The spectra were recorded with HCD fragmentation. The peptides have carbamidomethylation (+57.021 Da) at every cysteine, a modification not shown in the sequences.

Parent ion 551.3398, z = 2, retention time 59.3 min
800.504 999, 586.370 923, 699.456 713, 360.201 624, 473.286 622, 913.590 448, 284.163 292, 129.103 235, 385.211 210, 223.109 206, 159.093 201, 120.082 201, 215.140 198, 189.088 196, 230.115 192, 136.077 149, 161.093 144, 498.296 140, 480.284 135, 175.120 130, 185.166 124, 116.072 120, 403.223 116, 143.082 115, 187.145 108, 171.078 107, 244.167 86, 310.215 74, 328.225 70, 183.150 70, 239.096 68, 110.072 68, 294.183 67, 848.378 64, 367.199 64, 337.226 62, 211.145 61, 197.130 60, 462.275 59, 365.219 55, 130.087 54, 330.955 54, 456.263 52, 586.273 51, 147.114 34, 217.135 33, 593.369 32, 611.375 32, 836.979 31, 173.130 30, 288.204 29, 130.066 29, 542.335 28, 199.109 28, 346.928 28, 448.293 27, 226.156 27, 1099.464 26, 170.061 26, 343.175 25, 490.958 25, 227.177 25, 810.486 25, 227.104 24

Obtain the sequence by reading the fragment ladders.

Given a precursor m/z of 551.3398 and a charge of 2+, the neutral mass equals 1100.665 Da.

y-ion ladder, read starting at the C-terminus, from H2O plus a proton (19.018):
y1 175.120: +156.102 = R
y3 360.201: +185.081 = possibly A + N, or G + Q
y4 473.286: +113.085 = L/I
y5 586.370: +113.084 = L/I
y6 699.456: +113.086 = L/I
y7 800.504: +101.048 = T
y8 913.590: +113.086 = L/I
Spacing between the final y ion and MH+: 188.08 = possibly S + T

b ladder from the N-terminus, baseline proton = 1.007:
b2 189.088: +188.081 = possibly G + M, or S + T
b4 403.223: +214.135 = possibly L/I + T

Result: [188.081]LTLLL[185.081]R, incomplete where a mass is shown. I and L are not distinguished.

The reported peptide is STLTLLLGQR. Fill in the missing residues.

ST accounts for the 188.081 gap (calc. 188.080).
GQ accounts for the 185.081 gap (calc. 185.080).
Calculated mass 1100.655 Da; observed 1100.665 Da.

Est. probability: 99%
Annotated peaks: a2 161.093; b2-18 171.078; y1 175.120; TL-28 internal 187.145; b2 189.088; TL-18 internal 197.130; TL internal 215.140; LL internal 227.177; b3-18 284.163; LTL-18 internal 310.215; LTL internal 328.225; y3-17 343.175; y3 360.201; b4-18 385.211; b4 403.223; y8-18^2+ 448.293; y4-17 456.263; y4 473.286; b5-18 498.296; p-18^2+ 542.335; y5 586.370; b6-18 611.375; y6 699.456; y7 800.504; y8 913.590